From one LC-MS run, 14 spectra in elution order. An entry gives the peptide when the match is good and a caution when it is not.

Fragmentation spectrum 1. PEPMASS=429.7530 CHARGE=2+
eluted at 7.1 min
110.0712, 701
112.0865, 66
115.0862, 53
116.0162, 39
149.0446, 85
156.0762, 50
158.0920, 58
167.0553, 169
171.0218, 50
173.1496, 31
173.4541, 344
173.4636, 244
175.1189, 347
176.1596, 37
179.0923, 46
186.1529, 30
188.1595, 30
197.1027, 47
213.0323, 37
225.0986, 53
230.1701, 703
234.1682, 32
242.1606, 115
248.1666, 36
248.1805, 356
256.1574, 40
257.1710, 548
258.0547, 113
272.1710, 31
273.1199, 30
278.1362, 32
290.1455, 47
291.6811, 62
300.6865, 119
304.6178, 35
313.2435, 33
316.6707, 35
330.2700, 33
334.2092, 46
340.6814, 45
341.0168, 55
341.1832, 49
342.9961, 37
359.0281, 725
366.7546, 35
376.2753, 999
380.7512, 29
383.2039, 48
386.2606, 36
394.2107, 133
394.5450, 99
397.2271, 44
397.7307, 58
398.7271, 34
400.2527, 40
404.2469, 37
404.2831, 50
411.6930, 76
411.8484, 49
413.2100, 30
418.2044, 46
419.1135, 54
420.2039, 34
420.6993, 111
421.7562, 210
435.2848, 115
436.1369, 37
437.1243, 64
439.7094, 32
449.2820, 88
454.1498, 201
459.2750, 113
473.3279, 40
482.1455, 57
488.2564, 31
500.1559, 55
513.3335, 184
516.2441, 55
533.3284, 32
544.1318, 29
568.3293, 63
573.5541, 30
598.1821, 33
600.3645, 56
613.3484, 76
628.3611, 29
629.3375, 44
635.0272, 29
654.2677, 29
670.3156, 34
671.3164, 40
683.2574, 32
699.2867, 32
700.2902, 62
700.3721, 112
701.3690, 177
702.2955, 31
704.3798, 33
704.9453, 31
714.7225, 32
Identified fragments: -
Possible sequences: no peptide assigned

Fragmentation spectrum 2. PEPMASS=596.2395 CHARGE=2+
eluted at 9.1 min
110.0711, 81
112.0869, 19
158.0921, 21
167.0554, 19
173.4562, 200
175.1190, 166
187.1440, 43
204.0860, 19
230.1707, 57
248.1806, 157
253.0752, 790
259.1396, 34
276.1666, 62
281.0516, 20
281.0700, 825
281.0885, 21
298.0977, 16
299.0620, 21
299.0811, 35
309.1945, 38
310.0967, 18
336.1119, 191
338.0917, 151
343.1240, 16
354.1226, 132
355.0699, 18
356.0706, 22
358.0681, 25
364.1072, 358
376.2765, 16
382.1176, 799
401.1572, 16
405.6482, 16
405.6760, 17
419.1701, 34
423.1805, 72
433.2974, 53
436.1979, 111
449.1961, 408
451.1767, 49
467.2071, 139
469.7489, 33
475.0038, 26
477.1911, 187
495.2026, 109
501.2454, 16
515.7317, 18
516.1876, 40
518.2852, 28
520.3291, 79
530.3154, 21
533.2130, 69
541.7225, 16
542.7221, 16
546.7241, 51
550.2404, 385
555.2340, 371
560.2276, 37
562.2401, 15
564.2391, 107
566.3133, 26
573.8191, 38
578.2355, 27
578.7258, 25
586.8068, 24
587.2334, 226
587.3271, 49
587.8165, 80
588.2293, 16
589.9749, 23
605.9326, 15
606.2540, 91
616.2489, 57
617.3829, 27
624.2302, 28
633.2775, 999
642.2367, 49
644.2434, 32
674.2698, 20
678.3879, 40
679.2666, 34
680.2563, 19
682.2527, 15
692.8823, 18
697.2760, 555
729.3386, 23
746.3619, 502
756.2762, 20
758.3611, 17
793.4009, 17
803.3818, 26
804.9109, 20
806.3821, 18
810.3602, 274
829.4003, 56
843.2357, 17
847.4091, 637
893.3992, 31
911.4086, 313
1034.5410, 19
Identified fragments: -
Possible sequences: none found

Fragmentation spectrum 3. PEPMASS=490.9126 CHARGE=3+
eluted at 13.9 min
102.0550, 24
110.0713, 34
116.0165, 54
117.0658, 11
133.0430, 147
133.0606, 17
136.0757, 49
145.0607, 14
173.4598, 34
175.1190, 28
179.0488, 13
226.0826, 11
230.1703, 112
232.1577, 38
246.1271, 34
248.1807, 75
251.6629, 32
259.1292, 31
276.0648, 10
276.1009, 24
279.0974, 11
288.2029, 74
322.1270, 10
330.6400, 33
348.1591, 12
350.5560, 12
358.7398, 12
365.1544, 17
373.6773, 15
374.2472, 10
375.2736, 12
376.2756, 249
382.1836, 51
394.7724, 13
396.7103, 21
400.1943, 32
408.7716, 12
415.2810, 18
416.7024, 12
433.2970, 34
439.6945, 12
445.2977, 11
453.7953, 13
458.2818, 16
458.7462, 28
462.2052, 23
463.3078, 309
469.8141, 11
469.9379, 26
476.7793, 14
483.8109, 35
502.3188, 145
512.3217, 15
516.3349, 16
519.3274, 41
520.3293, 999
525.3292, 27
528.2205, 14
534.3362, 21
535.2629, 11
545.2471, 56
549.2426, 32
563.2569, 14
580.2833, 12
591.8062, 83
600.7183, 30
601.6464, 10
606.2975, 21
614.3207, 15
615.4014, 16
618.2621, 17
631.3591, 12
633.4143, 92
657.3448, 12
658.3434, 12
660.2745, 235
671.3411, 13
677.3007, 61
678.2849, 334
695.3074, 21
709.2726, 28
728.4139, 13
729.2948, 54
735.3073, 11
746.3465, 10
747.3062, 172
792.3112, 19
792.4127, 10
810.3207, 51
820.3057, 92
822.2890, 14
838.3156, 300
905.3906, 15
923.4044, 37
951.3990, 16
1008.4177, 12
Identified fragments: -
Possible sequences: not identified

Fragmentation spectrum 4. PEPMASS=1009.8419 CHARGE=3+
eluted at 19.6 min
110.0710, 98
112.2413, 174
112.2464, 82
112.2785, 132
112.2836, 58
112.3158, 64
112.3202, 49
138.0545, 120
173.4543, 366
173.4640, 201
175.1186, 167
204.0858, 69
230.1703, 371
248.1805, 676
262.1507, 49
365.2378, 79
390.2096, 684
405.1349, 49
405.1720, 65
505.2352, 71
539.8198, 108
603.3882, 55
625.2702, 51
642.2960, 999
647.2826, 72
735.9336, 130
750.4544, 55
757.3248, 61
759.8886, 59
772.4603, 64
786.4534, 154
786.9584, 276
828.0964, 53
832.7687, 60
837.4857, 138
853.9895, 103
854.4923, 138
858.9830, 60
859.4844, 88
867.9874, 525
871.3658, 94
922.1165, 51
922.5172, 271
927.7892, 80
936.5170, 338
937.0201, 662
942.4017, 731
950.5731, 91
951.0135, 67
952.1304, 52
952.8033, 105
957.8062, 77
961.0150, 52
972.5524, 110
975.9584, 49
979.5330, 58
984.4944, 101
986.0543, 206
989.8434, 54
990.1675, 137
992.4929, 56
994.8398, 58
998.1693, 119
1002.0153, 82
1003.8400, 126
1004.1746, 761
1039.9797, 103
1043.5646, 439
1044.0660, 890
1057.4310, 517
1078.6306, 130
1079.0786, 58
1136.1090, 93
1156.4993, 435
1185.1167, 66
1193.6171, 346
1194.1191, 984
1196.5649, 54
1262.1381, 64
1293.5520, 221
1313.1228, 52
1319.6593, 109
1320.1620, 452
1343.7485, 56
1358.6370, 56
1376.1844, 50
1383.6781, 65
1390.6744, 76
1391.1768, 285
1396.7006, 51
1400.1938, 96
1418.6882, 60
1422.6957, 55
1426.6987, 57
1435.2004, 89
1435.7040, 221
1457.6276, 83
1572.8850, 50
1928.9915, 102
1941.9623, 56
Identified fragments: -
Possible sequences: unknown

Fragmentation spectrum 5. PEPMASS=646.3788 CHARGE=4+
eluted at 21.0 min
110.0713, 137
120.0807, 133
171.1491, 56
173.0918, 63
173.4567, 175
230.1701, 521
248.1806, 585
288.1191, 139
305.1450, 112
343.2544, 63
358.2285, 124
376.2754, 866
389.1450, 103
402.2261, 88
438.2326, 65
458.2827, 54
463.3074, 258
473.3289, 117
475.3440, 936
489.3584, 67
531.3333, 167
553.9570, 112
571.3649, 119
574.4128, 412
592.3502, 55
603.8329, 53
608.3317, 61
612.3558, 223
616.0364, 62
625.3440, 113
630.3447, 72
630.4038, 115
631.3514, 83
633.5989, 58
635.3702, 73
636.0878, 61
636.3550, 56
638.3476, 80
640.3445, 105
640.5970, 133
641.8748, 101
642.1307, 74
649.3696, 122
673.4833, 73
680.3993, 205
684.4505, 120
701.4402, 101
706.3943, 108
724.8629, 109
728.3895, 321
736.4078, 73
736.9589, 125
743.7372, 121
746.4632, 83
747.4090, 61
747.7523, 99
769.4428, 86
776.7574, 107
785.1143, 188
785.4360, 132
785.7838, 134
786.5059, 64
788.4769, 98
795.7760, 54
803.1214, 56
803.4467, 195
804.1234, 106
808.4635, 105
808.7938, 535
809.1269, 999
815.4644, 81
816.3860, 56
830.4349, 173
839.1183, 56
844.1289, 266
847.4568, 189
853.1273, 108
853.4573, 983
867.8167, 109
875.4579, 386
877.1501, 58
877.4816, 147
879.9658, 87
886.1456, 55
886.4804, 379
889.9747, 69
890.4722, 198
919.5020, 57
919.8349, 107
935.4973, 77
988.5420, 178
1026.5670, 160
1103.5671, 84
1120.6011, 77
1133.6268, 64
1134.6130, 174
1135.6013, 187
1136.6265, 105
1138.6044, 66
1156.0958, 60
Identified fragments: -
Possible sequences: no confident match

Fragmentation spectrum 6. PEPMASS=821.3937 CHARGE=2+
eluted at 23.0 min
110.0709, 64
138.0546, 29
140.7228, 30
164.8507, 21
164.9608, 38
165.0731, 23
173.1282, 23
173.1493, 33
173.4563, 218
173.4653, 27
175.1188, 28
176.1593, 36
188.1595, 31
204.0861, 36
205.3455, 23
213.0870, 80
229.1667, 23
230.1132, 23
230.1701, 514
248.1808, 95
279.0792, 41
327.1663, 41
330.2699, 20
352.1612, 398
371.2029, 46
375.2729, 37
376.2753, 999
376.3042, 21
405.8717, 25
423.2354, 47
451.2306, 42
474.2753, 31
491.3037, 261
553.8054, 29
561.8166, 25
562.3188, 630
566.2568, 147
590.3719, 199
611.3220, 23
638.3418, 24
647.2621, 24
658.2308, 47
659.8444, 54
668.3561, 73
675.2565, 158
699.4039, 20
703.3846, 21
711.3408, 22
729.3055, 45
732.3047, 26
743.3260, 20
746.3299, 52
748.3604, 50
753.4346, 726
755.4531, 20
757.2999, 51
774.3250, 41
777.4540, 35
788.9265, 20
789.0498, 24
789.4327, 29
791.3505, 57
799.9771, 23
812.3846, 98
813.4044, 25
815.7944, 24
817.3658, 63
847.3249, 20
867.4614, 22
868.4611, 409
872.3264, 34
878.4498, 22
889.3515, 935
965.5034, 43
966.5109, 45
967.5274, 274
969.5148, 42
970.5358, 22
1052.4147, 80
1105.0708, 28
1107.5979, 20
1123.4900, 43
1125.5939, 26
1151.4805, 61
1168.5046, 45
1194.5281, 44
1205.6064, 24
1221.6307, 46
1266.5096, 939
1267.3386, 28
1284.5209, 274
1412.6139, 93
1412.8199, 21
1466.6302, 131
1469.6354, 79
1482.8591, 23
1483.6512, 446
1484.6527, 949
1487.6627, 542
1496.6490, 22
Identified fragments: -
Possible sequences: no reliable match

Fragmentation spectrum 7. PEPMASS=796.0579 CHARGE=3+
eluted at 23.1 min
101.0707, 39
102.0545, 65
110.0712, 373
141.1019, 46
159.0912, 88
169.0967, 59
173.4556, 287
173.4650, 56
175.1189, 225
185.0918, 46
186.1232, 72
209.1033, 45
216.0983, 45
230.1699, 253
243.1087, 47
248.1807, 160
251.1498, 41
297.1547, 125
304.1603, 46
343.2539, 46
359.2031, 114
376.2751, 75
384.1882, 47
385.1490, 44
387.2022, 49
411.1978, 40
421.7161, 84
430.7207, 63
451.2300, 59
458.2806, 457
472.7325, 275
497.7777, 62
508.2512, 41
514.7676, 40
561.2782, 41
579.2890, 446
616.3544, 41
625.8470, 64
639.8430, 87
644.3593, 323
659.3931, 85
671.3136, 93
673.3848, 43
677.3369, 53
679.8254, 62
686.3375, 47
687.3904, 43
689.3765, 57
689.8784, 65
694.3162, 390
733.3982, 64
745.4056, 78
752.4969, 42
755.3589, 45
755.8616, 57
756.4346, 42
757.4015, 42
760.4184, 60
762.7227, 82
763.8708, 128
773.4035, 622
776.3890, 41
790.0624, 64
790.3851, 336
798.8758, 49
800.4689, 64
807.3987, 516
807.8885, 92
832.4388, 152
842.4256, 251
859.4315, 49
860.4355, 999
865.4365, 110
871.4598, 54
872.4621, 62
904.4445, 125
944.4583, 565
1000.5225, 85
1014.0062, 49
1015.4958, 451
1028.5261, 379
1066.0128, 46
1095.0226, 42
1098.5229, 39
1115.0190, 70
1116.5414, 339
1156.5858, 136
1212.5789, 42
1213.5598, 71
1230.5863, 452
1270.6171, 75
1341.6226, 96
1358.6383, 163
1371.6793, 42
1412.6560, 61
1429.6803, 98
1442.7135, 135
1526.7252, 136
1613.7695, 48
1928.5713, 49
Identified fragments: -
Possible sequences: not identified

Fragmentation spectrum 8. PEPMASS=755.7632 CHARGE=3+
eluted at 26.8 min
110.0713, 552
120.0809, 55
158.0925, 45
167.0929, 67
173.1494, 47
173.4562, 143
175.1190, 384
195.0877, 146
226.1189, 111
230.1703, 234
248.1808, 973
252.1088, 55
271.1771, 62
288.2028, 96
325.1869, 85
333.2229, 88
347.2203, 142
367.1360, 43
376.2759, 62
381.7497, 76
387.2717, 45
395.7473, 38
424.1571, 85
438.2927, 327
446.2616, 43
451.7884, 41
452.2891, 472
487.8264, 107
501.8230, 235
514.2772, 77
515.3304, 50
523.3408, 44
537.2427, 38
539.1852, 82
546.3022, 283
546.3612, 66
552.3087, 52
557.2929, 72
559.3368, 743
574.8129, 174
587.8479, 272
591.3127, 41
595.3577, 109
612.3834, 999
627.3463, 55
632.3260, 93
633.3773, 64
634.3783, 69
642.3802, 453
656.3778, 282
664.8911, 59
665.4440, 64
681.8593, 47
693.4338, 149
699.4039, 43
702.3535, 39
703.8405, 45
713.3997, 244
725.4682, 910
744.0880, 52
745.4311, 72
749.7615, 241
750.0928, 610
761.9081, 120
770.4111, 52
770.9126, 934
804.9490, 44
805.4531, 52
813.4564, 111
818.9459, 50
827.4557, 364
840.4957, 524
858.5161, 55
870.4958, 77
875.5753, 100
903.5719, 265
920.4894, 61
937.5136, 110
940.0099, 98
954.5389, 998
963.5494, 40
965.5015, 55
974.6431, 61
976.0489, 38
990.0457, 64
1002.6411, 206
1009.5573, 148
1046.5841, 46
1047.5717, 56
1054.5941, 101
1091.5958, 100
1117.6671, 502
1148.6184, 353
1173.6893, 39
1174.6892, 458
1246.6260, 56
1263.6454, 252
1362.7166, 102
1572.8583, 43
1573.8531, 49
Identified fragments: -
Possible sequences: unidentified

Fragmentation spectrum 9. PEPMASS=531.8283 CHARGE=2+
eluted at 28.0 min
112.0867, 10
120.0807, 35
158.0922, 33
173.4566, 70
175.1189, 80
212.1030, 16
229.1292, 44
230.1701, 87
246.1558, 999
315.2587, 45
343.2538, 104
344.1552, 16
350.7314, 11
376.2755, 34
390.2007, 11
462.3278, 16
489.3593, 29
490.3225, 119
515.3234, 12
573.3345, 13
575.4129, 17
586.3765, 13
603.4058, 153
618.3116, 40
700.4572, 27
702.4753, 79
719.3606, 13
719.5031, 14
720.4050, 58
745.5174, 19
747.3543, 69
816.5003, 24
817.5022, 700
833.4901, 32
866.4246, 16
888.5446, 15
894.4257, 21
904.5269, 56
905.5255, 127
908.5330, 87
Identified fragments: imm R-NH3 112.0867, imm F 120.0807, y1-NH3 158.0922, y1 175.1189, y2-NH3 229.1292, tag ion 230.1701, y2 246.1558, a1 315.2587, b1 343.2538, y3-NH3 344.1552, a2 462.3278, b2 490.3225, y5 573.3345, a3 575.4129, b3 603.4058, b4 702.4753, y6 720.4050, b5 817.5022, b6 888.5446
Possible sequences:
1) (tmt)-LFIVDAR (moderate, 80%)

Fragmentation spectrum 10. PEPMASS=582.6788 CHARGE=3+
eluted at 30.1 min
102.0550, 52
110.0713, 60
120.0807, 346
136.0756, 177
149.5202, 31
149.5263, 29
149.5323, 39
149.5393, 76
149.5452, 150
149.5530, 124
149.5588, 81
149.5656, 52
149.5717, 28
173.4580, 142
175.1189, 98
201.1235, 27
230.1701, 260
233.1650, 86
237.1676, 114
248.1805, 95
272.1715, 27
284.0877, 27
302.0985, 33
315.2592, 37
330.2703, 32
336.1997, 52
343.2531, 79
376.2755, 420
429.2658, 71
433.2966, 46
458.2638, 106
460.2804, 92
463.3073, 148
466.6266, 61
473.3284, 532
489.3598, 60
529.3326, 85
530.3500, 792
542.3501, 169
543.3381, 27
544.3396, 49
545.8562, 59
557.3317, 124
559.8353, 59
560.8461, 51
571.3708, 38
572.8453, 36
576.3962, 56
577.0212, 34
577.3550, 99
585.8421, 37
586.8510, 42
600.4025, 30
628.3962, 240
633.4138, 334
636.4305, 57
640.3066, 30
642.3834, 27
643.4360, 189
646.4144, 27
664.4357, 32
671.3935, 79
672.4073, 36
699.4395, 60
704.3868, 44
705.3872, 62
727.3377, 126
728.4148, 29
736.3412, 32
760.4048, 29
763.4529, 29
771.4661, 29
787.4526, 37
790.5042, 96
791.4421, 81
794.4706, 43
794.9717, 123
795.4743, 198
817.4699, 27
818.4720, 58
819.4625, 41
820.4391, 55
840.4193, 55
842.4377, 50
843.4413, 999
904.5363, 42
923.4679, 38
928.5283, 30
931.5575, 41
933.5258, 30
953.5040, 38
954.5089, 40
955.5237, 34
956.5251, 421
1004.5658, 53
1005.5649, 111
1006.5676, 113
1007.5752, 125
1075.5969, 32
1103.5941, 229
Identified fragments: -
Possible sequences: no peptide assigned

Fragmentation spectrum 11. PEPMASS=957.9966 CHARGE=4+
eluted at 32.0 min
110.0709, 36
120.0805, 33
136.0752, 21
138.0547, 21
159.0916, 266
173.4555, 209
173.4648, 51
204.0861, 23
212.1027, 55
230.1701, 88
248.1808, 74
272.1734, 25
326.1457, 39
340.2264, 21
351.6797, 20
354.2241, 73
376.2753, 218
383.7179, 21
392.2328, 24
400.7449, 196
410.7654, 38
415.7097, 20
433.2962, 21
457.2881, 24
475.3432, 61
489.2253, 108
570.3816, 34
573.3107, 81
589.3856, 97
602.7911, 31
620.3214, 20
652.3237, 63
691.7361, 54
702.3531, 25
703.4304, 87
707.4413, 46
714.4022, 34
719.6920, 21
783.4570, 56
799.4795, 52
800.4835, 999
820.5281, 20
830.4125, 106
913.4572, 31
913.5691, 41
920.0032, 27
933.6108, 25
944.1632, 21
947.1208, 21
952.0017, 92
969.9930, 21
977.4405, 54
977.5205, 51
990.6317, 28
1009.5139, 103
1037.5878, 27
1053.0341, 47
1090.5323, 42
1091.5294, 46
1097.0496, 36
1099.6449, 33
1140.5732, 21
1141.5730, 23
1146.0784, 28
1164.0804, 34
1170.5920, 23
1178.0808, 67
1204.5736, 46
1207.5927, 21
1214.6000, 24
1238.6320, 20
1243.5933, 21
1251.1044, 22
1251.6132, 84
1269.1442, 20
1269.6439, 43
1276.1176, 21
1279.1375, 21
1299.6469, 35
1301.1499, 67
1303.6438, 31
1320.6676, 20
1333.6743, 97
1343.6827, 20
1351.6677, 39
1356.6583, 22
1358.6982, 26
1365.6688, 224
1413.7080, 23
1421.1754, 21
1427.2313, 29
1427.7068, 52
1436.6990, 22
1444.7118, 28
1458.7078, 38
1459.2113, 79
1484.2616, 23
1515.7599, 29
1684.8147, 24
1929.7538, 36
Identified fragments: -
Possible sequences: no confident match

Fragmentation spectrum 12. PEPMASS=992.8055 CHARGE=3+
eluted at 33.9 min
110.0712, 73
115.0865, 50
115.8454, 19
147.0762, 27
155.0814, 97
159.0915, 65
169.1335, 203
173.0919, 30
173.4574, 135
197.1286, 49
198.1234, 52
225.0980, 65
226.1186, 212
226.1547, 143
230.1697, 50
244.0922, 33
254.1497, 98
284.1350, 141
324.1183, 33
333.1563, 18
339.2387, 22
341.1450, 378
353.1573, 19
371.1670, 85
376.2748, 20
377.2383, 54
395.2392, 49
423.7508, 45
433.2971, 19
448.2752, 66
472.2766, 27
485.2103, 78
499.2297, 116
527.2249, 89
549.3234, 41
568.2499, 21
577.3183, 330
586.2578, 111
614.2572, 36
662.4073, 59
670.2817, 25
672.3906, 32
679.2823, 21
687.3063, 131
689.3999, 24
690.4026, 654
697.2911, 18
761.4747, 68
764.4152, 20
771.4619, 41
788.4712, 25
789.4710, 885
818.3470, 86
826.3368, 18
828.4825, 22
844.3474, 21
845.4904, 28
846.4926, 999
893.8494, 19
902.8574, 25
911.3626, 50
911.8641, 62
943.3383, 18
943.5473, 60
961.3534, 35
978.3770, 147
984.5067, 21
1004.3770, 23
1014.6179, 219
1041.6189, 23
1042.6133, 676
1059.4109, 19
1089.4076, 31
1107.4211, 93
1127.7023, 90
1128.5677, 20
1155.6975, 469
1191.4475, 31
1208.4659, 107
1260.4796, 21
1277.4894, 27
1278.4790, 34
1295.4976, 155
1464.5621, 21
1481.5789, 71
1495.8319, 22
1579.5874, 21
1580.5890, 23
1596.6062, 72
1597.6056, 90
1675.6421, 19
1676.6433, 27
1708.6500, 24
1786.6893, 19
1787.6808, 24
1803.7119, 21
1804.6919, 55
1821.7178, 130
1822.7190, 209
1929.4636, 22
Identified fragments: -
Possible sequences: no reliable match

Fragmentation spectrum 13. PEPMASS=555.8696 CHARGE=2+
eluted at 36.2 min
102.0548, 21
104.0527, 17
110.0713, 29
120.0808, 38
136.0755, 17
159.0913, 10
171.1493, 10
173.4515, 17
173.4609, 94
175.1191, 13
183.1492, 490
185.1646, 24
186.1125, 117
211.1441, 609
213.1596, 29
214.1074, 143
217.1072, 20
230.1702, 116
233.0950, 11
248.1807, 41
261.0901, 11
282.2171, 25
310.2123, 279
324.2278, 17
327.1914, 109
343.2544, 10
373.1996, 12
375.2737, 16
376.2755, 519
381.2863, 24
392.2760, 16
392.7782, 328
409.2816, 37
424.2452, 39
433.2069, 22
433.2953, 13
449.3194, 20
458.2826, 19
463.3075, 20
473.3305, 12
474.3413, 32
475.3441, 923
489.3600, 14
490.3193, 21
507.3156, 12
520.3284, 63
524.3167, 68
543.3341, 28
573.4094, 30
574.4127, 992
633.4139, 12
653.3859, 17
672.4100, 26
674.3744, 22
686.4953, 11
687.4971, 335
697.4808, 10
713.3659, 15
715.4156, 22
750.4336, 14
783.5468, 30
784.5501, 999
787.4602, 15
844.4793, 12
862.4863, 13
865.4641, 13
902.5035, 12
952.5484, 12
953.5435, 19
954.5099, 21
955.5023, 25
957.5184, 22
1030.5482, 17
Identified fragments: -
Possible sequences: unassigned

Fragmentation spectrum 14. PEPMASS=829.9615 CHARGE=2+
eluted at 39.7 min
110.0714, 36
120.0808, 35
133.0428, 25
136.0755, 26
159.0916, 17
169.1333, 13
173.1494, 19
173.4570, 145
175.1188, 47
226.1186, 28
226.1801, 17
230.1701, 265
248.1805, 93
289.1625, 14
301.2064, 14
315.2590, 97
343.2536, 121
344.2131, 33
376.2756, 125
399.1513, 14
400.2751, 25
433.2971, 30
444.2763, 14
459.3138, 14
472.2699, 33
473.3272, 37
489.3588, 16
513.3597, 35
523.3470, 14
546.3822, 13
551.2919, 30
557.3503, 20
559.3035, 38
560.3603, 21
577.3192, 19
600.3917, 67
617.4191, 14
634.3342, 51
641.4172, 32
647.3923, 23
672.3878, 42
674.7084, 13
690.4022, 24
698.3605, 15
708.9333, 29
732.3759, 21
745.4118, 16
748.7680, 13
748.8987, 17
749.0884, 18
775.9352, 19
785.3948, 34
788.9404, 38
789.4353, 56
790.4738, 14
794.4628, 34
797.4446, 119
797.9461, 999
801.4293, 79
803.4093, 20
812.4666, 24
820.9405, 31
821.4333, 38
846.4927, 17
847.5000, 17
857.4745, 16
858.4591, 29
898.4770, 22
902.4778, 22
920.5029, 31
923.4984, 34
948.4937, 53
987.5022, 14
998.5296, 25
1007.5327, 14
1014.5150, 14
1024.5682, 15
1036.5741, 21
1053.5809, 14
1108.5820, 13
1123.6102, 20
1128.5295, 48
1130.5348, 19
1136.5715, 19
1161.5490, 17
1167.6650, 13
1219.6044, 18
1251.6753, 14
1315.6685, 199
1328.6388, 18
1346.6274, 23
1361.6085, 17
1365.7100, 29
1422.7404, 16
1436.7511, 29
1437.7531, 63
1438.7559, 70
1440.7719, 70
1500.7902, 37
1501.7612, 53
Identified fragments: imm F 120.0808, tag ion 230.1701, a1 315.2590, b1 343.2536, y1 376.2756, b3 513.3597, y2 523.3470, b5 789.4353
Possible sequences:
1) (tmt)-ILGM(ox)EVM(ox)TFK(tmt) (very weak, 25%)
Looks chimeric with: (tmt)-NQSLEFSTM(ox)K(tmt) (2+), giving b2 472.2699, b3 559.3035, b4 672.3878, b5 801.4293, y5 858.4591, b6 948.4937, y6 987.5022, b8 1136.5715, y9 1315.6685

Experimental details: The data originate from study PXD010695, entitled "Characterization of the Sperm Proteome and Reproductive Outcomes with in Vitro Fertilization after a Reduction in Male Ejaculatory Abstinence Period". Material from Homo sapiens was analysed. The sample: material: sperm from semen; clinical group: normal. The proteins had been digested by trypsin. The instrument in this experiment was Orbitrap Fusion; ions were fragmented by HCD.